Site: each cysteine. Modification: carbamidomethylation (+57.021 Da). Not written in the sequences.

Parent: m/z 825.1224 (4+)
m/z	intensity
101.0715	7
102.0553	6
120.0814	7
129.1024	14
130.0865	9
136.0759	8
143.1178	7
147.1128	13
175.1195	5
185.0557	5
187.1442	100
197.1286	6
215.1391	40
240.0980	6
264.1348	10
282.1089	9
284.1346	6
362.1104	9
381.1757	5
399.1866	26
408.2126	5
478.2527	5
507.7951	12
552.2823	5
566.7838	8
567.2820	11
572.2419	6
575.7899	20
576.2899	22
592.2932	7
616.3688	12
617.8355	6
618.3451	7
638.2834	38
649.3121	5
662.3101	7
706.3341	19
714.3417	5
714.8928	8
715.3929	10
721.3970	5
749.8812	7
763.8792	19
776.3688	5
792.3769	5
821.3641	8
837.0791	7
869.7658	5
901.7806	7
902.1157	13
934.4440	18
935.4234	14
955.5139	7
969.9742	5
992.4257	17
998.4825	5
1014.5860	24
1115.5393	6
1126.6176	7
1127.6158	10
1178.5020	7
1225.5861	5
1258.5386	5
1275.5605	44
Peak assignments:
187.1442 a2
1275.5605 y13
215.1391 b2
638.2834 y13++
399.1866 b4-H3PO4
706.3341 y8
934.4440 y28+++
992.4257 y11
935.4234 y10
129.1024 y1-H2O
147.1128 y1
362.1104 internal PPS(ph)
130.0865 y1-NH3
821.3641 y9
592.2932 y6
1178.5020 y12
197.1286 b2-H2O
1115.5393 y23++
998.4825 y21++
649.3121 y7
714.3417 y15-H2O++
1258.5386 y13-NH3
969.9742 y20++
408.2126 y4
Leading candidate: TLS(ph)DPPS(ph)PLPHGPPNKGAVPWGNDGGPSSSSK
How sure: 85%
Chemical formula: C137H211N39O52P2
Calculated monoisotopic mass: 3296.4541 Da
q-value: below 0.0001
Order not shown by the fragments: T1-L2, S3-D4, P5-L9, P10-H11, P13-V19, P27-S28

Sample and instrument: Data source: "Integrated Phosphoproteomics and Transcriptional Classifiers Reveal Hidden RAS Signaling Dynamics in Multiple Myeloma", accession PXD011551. This one is from Homo sapiens. The peptides come from proteins digested with trypsin. The peptide ions were fragmented by HCD; the mass spectrometer was Q Exactive Plus.